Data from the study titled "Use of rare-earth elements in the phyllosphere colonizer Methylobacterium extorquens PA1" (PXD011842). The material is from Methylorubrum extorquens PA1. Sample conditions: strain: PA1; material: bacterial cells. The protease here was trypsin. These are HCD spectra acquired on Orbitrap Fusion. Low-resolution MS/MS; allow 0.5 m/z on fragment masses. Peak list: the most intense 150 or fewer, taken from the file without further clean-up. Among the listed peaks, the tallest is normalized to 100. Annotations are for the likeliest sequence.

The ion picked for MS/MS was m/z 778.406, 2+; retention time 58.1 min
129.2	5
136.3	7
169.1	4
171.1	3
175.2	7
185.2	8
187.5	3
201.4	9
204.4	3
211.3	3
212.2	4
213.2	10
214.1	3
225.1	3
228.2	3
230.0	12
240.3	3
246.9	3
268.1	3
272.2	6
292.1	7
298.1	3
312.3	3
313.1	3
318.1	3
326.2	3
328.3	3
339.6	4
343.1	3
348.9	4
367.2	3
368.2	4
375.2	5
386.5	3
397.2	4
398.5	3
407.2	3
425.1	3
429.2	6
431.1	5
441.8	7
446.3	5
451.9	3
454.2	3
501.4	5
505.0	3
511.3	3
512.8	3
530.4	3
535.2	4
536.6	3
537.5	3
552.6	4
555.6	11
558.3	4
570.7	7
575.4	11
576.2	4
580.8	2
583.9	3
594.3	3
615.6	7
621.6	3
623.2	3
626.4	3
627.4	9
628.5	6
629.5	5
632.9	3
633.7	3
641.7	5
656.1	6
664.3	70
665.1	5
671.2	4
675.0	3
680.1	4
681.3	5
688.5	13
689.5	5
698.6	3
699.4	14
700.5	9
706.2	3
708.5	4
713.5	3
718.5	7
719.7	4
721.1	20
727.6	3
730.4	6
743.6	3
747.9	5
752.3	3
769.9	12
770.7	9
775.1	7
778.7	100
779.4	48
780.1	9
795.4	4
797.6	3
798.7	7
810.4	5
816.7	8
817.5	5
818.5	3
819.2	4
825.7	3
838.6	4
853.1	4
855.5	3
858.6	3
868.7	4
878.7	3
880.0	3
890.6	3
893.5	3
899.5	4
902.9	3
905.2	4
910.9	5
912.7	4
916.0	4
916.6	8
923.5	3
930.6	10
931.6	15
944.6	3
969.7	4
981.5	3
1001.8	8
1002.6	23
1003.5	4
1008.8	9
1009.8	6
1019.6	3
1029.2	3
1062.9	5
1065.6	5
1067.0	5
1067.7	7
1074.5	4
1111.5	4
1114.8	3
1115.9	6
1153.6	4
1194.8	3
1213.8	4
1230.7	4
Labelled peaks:
175.2 y1 +R
375.2 y3 +SI
446.3 y4 +A
575.4 y5 +E
688.5 y6 +I
816.7 y7 +K
930.6 y8 +N
1001.8 y9 +A
1114.8 y10 +I
615.6 y11 2+ +D
664.3 y12 2+ +P
721.1 y13 2+ +N
230.0 b2 +DN
555.6 b5 +PDI
626.4 b6 +A
981.5 b9 +NKI
429.2 y4-NH3
212.2 b2-H2O
213.2 b2-NH3
576.2 y5 isotope
689.5 y6 isotope
817.5 y7 isotope
Suggested sequence: DNPDIANKIEASIR
Chance of being right: 99%
Molecular formula: C65H110N20O24; Theoretical neutral mass: 1554.8002 Da; Explained intensity: 24%; Cleavages seen: 12 of 13; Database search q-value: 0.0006; Organism: Methylorubrum extorquens; Neutral mass: 1554.797 Da; Stretches of unproven order: S12-I13